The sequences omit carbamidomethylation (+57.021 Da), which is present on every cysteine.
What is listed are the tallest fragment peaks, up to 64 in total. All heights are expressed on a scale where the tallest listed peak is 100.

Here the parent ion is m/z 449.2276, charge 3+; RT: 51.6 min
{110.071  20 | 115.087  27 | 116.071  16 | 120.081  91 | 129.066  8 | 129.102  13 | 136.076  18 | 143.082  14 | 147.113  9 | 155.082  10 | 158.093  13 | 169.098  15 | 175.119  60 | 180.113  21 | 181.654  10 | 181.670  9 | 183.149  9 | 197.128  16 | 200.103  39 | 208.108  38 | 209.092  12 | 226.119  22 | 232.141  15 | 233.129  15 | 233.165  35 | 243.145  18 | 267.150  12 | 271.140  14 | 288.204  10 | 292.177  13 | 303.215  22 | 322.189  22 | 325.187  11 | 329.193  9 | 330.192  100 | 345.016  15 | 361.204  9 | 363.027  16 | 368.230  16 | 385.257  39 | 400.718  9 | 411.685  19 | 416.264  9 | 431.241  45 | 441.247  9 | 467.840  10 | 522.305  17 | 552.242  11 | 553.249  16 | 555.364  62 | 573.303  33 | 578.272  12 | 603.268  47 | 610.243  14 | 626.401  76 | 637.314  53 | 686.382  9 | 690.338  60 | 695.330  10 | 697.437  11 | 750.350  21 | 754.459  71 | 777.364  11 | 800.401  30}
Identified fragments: H immonium at 110.07, F immonium at 120.08, b2 at 129.07, y1-NH3 at 158.09, y1 at 175.12, y2 at 303.22, y4 at 578.27, b6-H2O at 637.31
Suggested sequence: GAHFIELCDKR
Match confidence: fairly confident, 90%
Other candidates: -
Modified residues: only the fixed ones; Chemical formula: C58H92N18O17S; Mass error: +0.1 ppm; Taxon: Mycobacterium tuberculosis; Observed mass: 1344.661 Da; Order not shown by the fragments: G1-A2, H3-L7, C8-D9
Likely co-fragmented peptide: AAGAAGIPIR (2+, m/z 448.77): b2 at 143.08, b3 at 200.10, b4 at 271.14, y2 at 288.20, y3 at 385.26, y5 at 555.36, y6 at 626.40, y7 at 697.44, y8 at 754.46

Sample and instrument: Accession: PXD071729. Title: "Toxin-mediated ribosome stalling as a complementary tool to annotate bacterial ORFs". Biological source: Mycobacterium tuberculosis H37Rv. The digestion used trypsin. For these measurements the instrument was Orbitrap Eclipse.